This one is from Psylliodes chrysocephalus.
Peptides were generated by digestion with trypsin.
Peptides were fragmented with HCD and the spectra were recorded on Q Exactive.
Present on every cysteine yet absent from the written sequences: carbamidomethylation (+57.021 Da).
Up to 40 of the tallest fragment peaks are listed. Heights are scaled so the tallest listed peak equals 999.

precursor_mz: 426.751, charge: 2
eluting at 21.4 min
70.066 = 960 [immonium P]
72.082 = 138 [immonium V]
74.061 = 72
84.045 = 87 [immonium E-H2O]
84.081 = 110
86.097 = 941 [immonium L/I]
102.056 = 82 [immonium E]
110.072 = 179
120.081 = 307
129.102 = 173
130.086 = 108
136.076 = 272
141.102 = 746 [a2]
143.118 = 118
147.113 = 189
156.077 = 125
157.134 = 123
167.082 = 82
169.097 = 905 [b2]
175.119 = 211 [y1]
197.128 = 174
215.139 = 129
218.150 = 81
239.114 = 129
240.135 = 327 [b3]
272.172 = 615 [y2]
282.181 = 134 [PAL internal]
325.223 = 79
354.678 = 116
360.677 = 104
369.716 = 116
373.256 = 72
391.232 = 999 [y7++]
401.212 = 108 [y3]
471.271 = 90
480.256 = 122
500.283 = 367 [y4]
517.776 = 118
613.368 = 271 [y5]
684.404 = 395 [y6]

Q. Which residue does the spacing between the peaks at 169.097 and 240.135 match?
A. A residue mass of 71.037, that of alanine (A), matches the observed gap of 71.038.

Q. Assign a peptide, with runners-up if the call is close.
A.
1. APALVEPR	99%

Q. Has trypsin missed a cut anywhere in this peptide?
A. None.

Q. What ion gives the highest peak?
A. m/z 391.232 corresponds to y7++, i.e. the last 7 residues (PALVEPR), charge 2+.